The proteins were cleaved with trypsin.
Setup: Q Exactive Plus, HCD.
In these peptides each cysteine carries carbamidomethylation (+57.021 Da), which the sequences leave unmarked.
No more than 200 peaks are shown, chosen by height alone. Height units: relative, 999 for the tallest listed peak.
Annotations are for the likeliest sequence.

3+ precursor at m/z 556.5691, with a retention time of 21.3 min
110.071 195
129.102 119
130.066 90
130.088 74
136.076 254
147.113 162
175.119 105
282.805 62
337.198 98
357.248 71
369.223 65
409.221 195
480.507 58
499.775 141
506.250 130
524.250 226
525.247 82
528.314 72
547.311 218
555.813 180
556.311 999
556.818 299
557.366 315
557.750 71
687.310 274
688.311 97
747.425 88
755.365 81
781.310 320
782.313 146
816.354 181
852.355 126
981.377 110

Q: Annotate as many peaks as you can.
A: 175.119: y1; 409.221: y3; 524.250: y4; 687.310: y5; 816.354: y6; 506.250: b3; 781.310: b5; 852.355: b6; 981.377: b7; 136.076: Y immonium; 688.311: y5 iso1; 782.313: b5 iso1

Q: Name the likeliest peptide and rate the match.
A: RYWCDAEYDAYR - almost certain

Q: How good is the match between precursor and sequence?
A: The calculated value is m/z 556.5684, and the resulting error is +1.2 ppm.